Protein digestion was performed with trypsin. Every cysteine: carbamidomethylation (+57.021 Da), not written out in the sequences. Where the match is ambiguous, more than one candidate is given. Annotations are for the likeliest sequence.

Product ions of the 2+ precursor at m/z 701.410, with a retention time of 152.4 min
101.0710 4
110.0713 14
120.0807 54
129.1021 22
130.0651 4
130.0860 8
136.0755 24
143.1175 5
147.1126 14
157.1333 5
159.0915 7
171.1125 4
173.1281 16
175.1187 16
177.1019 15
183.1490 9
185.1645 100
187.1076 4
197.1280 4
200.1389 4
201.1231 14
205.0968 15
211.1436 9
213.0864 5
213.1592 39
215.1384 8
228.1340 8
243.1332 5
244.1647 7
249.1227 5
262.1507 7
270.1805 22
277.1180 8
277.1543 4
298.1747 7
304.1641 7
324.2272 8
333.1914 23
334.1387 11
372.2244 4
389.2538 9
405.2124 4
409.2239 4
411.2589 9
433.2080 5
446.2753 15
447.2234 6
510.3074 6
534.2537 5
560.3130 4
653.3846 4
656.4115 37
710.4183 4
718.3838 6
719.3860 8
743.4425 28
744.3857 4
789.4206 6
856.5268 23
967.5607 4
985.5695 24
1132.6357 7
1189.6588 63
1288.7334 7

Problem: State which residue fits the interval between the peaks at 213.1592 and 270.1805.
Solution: The gap amounts to 57.0213; the matching residue is glycine (G) at residue mass 57.0215.

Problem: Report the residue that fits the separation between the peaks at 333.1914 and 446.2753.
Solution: It works out to 113.0839, which fits leucine or isoleucine (L/I) (residue mass 113.0841).

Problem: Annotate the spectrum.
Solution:
- 120.08: F immonium
- 129.10: y1-H2O
- 130.09: y1-NH3
- 147.11: y1
- 159.09: W immonium
- 173.13: internal LS-CO
- 177.10: internal GF-CO
- 183.15: internal PI-CO
- 185.16: a2
- 201.12: internal LS
- 205.10: internal GF
- 211.14: internal PI
- 213.16: b2
- 215.14: internal EL-CO
- 243.13: internal EL
- 249.12: internal FE-CO
- 270.18: b3
- 277.12: internal FE
- 298.17: internal LSP
- 304.16: internal VGF
- 324.23: internal PIL
- 333.19: y2
- 334.14: internal GFE
- 372.22: y6²⁺
- 411.26: internal LSPI
- 433.21: internal VGFE
- 446.28: y3
- 447.22: internal GFEL
- 510.31: internal PILW
- 656.41: y5
- 743.44: y6
- 856.53: y7
- 967.56: y8-H2O
- 985.57: y8
- 1132.64: y9
- 1189.66: y10
- 1288.73: y11

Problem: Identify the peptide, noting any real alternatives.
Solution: IVGFELSPILWK (very high)

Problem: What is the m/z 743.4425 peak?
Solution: m/z 743.4425, ion y6, the last 6 residues (SPILWK), charge 1+.